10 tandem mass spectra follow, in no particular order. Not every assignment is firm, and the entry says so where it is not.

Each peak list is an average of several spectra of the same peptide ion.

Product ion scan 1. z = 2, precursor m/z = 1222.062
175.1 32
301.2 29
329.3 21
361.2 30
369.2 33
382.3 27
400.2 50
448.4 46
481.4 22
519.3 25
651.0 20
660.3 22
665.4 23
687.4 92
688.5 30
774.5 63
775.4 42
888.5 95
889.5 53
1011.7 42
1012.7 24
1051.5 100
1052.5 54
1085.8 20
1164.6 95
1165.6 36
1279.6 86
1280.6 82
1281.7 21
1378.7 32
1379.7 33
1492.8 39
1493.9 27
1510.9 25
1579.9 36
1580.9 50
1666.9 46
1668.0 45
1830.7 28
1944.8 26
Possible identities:
  AVDGGVNYSSN[Deamidated]VDLYNSPAASWR (0.40)
  AVDGGVNYSSNVDLYN[Deamidated]SPAASWR (0.40)
  AVDGGVN[Deamidated]YSSNVDLYNSPAASWR (0.15)
Positional isomers that this scan does not fully resolve.
Assignments (best match):
175.1 32 y1
301.2 29 ?
329.3 21 ?
361.2 30 y2
369.2 33 ?
382.3 27 b5-18
400.2 50 b5
448.4 46 y3
481.4 22 b6-18
519.3 25 y4
651.0 20 ?
660.3 22 ?
665.4 23 ?
687.4 92 y6
688.5 30 y6+i
774.5 63 y7
775.4 42 ?
888.5 95 y8
889.5 53 y8+i
1011.7 42 ?
1012.7 24 ?
1051.5 100 y9
1052.5 54 y9+i
1085.8 20 ?
1164.6 95 y10
1165.6 36 y10+i
1279.6 86 y11
1280.6 82 y11+i
1281.7 21 ?
1378.7 32 y12
1379.7 33 y12+i
1492.8 39 ?
1493.9 27 ?
1510.9 25 ?
1579.9 36 ?
1580.9 50 y14
1666.9 46 ?
1668.0 45 ?
1830.7 28 y16
1944.8 26 y17

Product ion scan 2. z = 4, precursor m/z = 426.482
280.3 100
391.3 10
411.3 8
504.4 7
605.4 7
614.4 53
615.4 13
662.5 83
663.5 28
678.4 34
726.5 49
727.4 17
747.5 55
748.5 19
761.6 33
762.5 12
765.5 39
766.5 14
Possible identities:
  AAHLGVESIVIGM[Oxidation]PHR (0.90)
Assignments:
280.3 100 b3
391.3 10 y3-18
411.3 8 ?
504.4 7 y9-18^2
605.4 7 ?
614.4 53 ?
615.4 13 ?
662.5 83 ?
663.5 28 ?
678.4 34 b7
726.5 49 y6
727.4 17 y6+i
747.5 55 ?
748.5 19 ?
761.6 33 ?
762.5 12 ?
765.5 39 ?
766.5 14 ?

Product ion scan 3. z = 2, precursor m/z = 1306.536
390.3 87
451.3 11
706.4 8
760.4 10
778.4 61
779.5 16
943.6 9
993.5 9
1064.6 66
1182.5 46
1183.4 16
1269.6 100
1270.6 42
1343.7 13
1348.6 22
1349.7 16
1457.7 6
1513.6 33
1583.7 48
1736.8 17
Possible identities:
  ASPGSSPPNSFAGWSSDSDSADDGADK (0.60)
  something unlisted (0.40)
Assignments:
390.3 87 y4
451.3 11 ?
706.4 8 ?
760.4 10 y8-18
778.4 61 y8 or b9-17
779.5 16 ?
943.6 9 ?
993.5 9 ?
1064.6 66 ?
1182.5 46 y12
1183.4 16 y12+i
1269.6 100 y13
1270.6 42 y13+i
1343.7 13 b14
1348.6 22 ?
1349.7 16 ?
1457.7 6 ?
1513.6 33 ?
1583.7 48 y16
1736.8 17 ?

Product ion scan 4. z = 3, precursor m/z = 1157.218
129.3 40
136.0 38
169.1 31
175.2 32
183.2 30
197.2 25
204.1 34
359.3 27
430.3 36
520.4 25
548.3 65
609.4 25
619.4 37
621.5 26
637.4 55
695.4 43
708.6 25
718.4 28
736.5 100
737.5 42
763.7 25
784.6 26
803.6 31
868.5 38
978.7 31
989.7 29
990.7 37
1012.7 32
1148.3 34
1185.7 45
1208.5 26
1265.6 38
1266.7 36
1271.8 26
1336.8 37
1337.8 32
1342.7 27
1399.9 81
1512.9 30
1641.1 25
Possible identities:
  EHGVDVVPVGPVLSFLDDDAAAGGNN[Deamidated]DLFTQDGK (0.45)
  EHGVDVVPVGPVLSFLDDDAAAGGN[Deamidated]NDLFTQDGK (0.45)
Positional isomers that this scan does not fully resolve.
Assignments (best match):
129.3 40 ?
136.0 38 ?
169.1 31 ?
175.2 32 ?
183.2 30 ?
197.2 25 ?
204.1 34 y2
359.3 27 ?
430.3 36 y4-17
520.4 25 ?
548.3 65 y5
609.4 25 a6
619.4 37 b6-18
621.5 26 ?
637.4 55 b6
695.4 43 y6
708.6 25 ?
718.4 28 b7-18
736.5 100 b7
737.5 42 b7+i
763.7 25 ?
784.6 26 ?
803.6 31 ?
868.5 38 ?
978.7 31 ?
989.7 29 b10
990.7 37 ?
1012.7 32 ?
1148.3 34 ?
1185.7 45 b12
1208.5 26 b25-17^2
1265.6 38 ?
1266.7 36 ?
1271.8 26 ?
1336.8 37 ?
1337.8 32 ?
1342.7 27 ?
1399.9 81 ?
1512.9 30 ?
1641.1 25 ?

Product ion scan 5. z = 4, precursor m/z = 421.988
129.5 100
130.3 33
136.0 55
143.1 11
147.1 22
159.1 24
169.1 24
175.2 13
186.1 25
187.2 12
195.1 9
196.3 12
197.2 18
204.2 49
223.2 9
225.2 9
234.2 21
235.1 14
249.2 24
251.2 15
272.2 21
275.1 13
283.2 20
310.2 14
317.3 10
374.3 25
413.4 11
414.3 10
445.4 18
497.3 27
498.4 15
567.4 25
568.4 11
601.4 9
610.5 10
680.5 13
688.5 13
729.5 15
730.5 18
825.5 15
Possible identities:
  DGKPVLLHHGWAGIGK (0.99)
Assignments:
129.5 100 ?
130.3 33 ?
136.0 55 ?
143.1 11 ?
147.1 22 y1
159.1 24 immonium W
169.1 24 ?
175.2 13 ?
186.1 25 ?
187.2 12 ?
195.1 9 ?
196.3 12 ?
197.2 18 ?
204.2 49 y2
223.2 9 y5^2
225.2 9 ?
234.2 21 ?
235.1 14 ?
249.2 24 b5^2
251.2 15 ?
272.2 21 ?
275.1 13 ?
283.2 20 b3-18
310.2 14 ?
317.3 10 y3
374.3 25 y4
413.4 11 y8^2
414.3 10 ?
445.4 18 y5
497.3 27 b5
498.4 15 ?
567.4 25 ?
568.4 11 ?
601.4 9 ?
610.5 10 b6
680.5 13 ?
688.5 13 y7
729.5 15 ?
730.5 18 ?
825.5 15 y8

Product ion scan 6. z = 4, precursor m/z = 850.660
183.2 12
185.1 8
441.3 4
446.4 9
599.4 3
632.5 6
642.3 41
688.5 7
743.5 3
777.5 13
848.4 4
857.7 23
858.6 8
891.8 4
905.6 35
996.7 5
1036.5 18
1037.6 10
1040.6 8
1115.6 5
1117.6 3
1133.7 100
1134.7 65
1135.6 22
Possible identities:
  DDPIASQLHHPVVSHEYGNGLPMESGWIGTR (0.90)
Assignments:
183.2 12 ?
185.1 8 ?
441.3 4 b4
446.4 9 y4
599.4 3 b6
632.5 6 y5
642.3 41 ?
688.5 7 ?
743.5 3 ?
777.5 13 ?
848.4 4 ?
857.7 23 ?
858.6 8 ?
891.8 4 ?
905.6 35 y8
996.7 5 ?
1036.5 18 y9
1037.6 10 y9+i
1040.6 8 ?
1115.6 5 y10-18
1117.6 3 ?
1133.7 100 y10
1134.7 65 y10+i
1135.6 22 ?

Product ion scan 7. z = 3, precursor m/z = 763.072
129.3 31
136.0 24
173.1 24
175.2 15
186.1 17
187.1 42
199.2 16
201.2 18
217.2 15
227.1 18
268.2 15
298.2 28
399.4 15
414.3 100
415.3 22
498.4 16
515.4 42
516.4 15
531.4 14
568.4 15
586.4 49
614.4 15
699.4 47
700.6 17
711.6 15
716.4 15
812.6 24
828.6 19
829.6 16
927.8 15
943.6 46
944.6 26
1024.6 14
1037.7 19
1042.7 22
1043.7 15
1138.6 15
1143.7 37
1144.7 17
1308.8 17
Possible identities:
  ANSESNIITTITVDEIATPGLK (0.99)
Assignments:
129.3 31 y1-18
136.0 24 ?
173.1 24 ?
175.2 15 ?
186.1 17 b2
187.1 42 ?
199.2 16 ?
201.2 18 ?
217.2 15 ?
227.1 18 ?
268.2 15 ?
298.2 28 ?
399.4 15 ?
414.3 100 y4
415.3 22 y4+i
498.4 16 y5-17
515.4 42 y5
516.4 15 y5+i
531.4 14 ?
568.4 15 y6-18
586.4 49 y6
614.4 15 b12-18^2
699.4 47 y7
700.6 17 y7+i
711.6 15 ?
716.4 15 b7
812.6 24 ?
828.6 19 y8
829.6 16 ?
927.8 15 ?
943.6 46 y9 or y18^2
944.6 26 ?
1024.6 14 y10-18
1037.7 19 ?
1042.7 22 y10
1043.7 15 y10+i
1138.6 15 ?
1143.7 37 y11
1144.7 17 ?
1308.8 17 ?

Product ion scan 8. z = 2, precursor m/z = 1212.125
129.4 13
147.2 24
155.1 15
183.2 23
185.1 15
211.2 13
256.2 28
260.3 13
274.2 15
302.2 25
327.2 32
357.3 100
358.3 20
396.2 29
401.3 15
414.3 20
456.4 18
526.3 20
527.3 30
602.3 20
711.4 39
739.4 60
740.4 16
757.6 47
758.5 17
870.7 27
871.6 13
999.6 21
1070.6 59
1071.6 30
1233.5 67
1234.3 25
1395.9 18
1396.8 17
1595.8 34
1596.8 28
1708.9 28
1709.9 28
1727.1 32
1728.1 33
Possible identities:
  AAAASMGHPYAPAELDLPGFVPLK (0.90)
Assignments:
129.4 13 y1-18
147.2 24 y1
155.1 15 ?
183.2 23 ?
185.1 15 ?
211.2 13 ?
256.2 28 ?
260.3 13 y2
274.2 15 ?
302.2 25 ?
327.2 32 ?
357.3 100 y3
358.3 20 y3+i
396.2 29 ?
401.3 15 ?
414.3 20 ?
456.4 18 y4
526.3 20 ?
527.3 30 ?
602.3 20 ?
711.4 39 ?
739.4 60 y7-18
740.4 16 y7-18+i
757.6 47 y7
758.5 17 y7+i
870.7 27 y8
871.6 13 y8+i
999.6 21 ?
1070.6 59 ?
1071.6 30 ?
1233.5 67 ?
1234.3 25 ?
1395.9 18 y13
1396.8 17 y13+i
1595.8 34 ?
1596.8 28 ?
1708.9 28 y16-18
1709.9 28 y16-18+i
1727.1 32 y16
1728.1 33 y16+i

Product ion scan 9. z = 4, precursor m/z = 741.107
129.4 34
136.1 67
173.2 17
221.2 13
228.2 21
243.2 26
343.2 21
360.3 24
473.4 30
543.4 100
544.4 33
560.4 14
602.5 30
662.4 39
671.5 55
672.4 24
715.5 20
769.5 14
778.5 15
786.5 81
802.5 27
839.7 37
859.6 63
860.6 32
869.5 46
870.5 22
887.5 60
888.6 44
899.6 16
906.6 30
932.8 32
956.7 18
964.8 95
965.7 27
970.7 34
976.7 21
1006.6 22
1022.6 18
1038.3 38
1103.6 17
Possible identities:
  DRTAVQDTFSYGSHVM[Oxidation]QYGSLELNVK (0.99)
Assignments:
129.4 34 ?
136.1 67 immonium Y
173.2 17 ?
221.2 13 ?
228.2 21 y2-18
243.2 26 ?
343.2 21 y3-17
360.3 24 y3
473.4 30 y4
543.4 100 b5
544.4 33 b5+i
560.4 14 y15^3
602.5 30 y5
662.4 39 ?
671.5 55 b6
672.4 24 b6+i
715.5 20 y6
769.5 14 b7-17
778.5 15 ?
786.5 81 b7
802.5 27 y7
839.7 37 y15^2
859.6 63 y8
860.6 32 y8+i
869.5 46 b8-18
870.5 22 ?
887.5 60 b8
888.6 44 b8+i
899.6 16 ?
906.6 30 b16^2
932.8 32 ?
956.7 18 ?
964.8 95 y17^2
965.7 27 ?
970.7 34 b17^2
976.7 21 ?
1006.6 22 a9
1022.6 18 y9
1038.3 38 y18^2
1103.6 17 b10-18

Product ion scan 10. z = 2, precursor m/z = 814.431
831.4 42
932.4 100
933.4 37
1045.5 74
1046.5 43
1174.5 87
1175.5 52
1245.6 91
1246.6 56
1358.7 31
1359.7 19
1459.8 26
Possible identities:
  APTLAELTIEDGELR (0.99)
Assignments:
831.4 42 y7
932.4 100 y8
933.4 37 y8+i
1045.5 74 y9
1046.5 43 y9+i
1174.5 87 y10
1175.5 52 y10+i
1245.6 91 y11
1246.6 56 y11+i
1358.7 31 y12
1359.7 19 y12+i
1459.8 26 y13

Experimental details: Sample source (organism): Zea mays. These are HCD spectra. Expect fragment mass errors of up to 0.5 m/z.